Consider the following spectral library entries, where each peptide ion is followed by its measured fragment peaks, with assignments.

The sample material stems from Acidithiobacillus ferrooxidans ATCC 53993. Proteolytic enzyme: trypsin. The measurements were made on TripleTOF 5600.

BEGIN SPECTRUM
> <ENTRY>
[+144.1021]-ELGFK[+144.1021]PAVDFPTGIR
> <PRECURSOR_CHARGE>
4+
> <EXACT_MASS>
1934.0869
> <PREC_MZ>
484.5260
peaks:
[120.083,100.0] (immonium F)
[145.112,34.7]
[171.115,10.2]
[175.120,22.1] (y1)
[228.187,16.0]
[238.118,13.4] (internal PTG-H2O)
[246.160,26.7] (a1)
[256.129,13.5] (internal PTG)
[274.153,40.6] (b1)
[301.200,19.6]
[345.224,30.6] (y3)
[387.236,18.7] (b2)
[429.245,12.2] (y4-NH3)
[444.255,30.2] (b3)
[446.271,69.6] (y4)
[449.298,10.0]
[456.259,18.7]
[477.289,17.5]
[481.287,13.3]
[525.316,17.1] (y5-H2O)
[526.303,19.2] (y5-NH3)
[543.326,84.3] (y5)
[543.334,12.2]
[563.335,27.3]
[590.374,13.4] (internal LGFK[+144.1021])
[591.333,24.8] (b4)
[655.393,11.4]
[691.413,16.8]
[719.422,38.0]
[835.529,29.6] (a5)
[859.494,15.8]
[863.513,10.9]
[863.521,73.9] (b5)
[887.510,12.1]
[972.561,13.9]
[1003.605,16.8]
[1031.606,24.2] (b7)
[1101.597,17.1]
[1130.675,12.0] (b8)
[1245.694,33.6] (b9)
END SPECTRUM
Chance of being right: 99%

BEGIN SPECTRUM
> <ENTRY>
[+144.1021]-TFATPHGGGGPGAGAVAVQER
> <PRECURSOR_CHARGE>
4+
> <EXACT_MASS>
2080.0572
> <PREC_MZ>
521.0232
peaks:
[101.074,13.8]
[110.075,24.5]
[143.119,13.1]
[145.113,15.8]
[171.115,13.4]
[175.119,29.7] (y1)
[228.141,15.1]
[246.157,24.5] (b1)
[272.159,12.4]
[281.087,16.1]
[283.147,13.1]
[291.213,15.8]
[299.069,17.0]
[301.205,17.2]
[304.166,12.2] (y2)
[338.154,12.4]
[432.220,33.6] (y3)
[436.244,12.4]
[464.256,20.0] (b3)
[501.280,20.2]
[514.254,49.7] (b10 2+)
[531.286,48.8] (y4)
[547.303,44.8] (b4-H2O)
[565.310,35.7] (b4)
[577.298,16.9]
[602.323,100.0] (y5)
[617.313,16.1]
[701.386,27.7] (y6)
[795.391,13.7]
[799.404,18.3]
[799.422,12.4] (b6)
[829.445,16.3] (y8)
[897.421,17.4]
[913.485,13.5]
[970.489,21.8] (b9)
[977.539,12.1]
[1181.580,42.9] (b12)
[1224.593,13.1]
[1252.611,18.6] (b13)
[1309.646,25.9] (b14)
END SPECTRUM
Chance of being right: 99%

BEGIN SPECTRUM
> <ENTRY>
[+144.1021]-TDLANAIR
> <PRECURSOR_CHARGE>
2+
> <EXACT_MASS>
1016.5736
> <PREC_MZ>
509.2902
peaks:
[145.112,4.9]
[158.093,4.9] (y1-NH3)
[175.120,15.5] (y1)
[186.089,4.6] (internal AN)
[218.164,12.6] (a1)
[229.121,3.7]
[246.158,6.4] (b1)
[257.129,6.1]
[271.179,8.6] (y2-NH3)
[289.205,3.7]
[299.174,6.0]
[300.159,4.1]
[325.187,4.7]
[330.169,7.1]
[342.216,6.0] (y3-NH3)
[359.237,4.1] (y3)
[361.185,33.4] (b2)
[370.210,5.0] (internal LANA)
[401.203,3.9]
[446.276,4.8] (a3)
[456.257,6.8] (b3-H2O)
[473.284,6.7] (y4)
[474.269,21.4] (b3)
[485.238,4.4]
[527.289,3.4] (b4-H2O)
[544.316,13.6] (y5)
[545.305,19.8] (b4)
[586.281,5.8]
[631.349,3.4] (a5)
[657.399,50.6] (y6)
[659.346,29.3] (b5)
[730.383,18.1] (b6)
[755.399,3.7] (y7-NH3)
[772.422,37.1] (y7)
[829.443,9.7]
[855.465,8.6]
[873.475,100.0]
[883.474,4.4]
[999.565,3.6]
[1017.575,61.5] (prec)
END SPECTRUM
Chance of being right: 99%

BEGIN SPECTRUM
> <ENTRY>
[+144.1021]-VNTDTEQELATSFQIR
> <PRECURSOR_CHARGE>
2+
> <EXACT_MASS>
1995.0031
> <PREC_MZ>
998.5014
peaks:
[145.111,23.1]
[175.122,12.6] (y1)
[216.185,16.7] (a1)
[244.182,26.3] (b1)
[358.223,33.0] (b2)
[415.221,14.3]
[441.255,24.4] (b3-H2O)
[459.257,11.8] (y8-H2O 2+)
[556.272,18.4] (b4-H2O)
[574.287,83.5] (b4)
[631.321,12.3]
[650.358,24.5] (y5)
[657.323,19.2] (b5-H2O)
[675.340,23.8] (b5)
[751.419,30.7] (y6)
[777.384,11.8]
[786.361,15.4] (b6-H2O)
[804.377,31.2] (b6)
[822.438,59.7] (y7)
[917.463,12.1]
[932.431,27.8] (b7)
[935.524,64.7] (y8)
[980.515,13.2]
[1043.462,13.3] (b8-H2O)
[1061.473,45.1] (b8)
[1064.567,47.3] (y9)
[1174.572,49.3] (b9)
[1192.626,65.4] (y10)
[1245.594,25.6] (b10)
[1303.666,22.9] (y11-H2O)
[1321.657,55.4] (y11)
[1404.688,14.3] (y12-H2O)
[1422.709,100.0] (y12)
[1537.739,67.1] (y13)
[1620.778,18.3] (y14-H2O)
[1638.811,46.1] (y14)
[1734.850,18.3] (y15-H2O)
[1736.774,12.9]
[1752.823,79.5] (y15)
[1977.974,64.4]
END SPECTRUM
Chance of being right: 99%